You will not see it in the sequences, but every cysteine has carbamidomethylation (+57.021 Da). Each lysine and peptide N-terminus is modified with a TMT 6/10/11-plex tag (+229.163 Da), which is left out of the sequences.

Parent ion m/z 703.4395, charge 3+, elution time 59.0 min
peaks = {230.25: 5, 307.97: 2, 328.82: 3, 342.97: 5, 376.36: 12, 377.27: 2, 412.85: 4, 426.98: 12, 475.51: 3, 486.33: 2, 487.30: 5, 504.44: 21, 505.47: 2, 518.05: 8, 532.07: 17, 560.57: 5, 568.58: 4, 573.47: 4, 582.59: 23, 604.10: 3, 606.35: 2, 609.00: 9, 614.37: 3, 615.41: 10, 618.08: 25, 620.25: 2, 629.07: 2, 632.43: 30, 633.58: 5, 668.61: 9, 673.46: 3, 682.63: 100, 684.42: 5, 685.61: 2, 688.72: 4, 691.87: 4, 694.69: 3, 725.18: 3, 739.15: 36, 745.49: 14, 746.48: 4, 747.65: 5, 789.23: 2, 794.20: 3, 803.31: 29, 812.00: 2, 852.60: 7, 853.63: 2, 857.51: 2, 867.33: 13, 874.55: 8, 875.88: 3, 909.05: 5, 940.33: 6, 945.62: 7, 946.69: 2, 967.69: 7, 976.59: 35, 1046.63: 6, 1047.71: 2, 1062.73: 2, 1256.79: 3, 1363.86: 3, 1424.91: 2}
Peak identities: 376.36 is y1 +K | 504.44 is y2 +Q | 632.43 is y3 +Q | 745.49 is y4 +I | 874.55 is y5 +E | 945.62 is y6 +A | 1046.63 is y7 +T | 1256.79 is y9 +PL | 629.07 is y9++ | 1424.91 is y11 +PA | 684.42 is b2 +PK | 852.60 is b4 +PA | 426.98 is b4++ | 475.51 is b5++ +P | 1062.73 is b6 +L | 532.07 is b6++ | 582.59 is b7++ +T | 618.08 is b8++ +A | 1363.86 is b9 +E | 682.63 is b9++ | 739.15 is b10++ +I | 803.31 is b11++ +Q | 867.33 is b12++ +Q | 486.33 is y2-H2O | 487.30 is y2-NH3 | 614.37 is y3-H2O | 615.41 is y3-NH3 | 573.47 is b7-H2O++ | 609.00 is b8-H2O++ | 673.46 is b9-H2O++ | 377.27 is y1 13C | 505.47 is y2 13C | 633.58 is y3 13C | 685.61 is b2 13C | 746.48 is y4 13C | 853.63 is b4 13C | 946.69 is y6 13C | 1047.71 is y7 13C
Matches:
1. PKPAPLTAEIQQK: 99%
Calculated monoisotopic mass: 2107.2974 Da | Precursor mass error: -0.3 ppm | Explained intensity: 76% | Bonds covered: 10 of 12 | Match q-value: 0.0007 | Protein's organism: Homo sapiens

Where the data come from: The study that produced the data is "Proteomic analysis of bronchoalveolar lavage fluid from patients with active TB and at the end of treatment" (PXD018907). The sample was sourced from Homo sapiens. Conditions of this sample: material: bronchoalveolar lavage fluid supernatant; mixed groups: active TB pretreatment and end of treatment in one TMT set; extract: albumin and IgG depleted, C18 StageTip fractionated peptides; fraction: fraction 7. Enzyme: trypsin. The measurements used Orbitrap Fusion Lumos as the mass spectrometer and CID for fragmentation. MS2 resolution: low (0.5 m/z tolerance).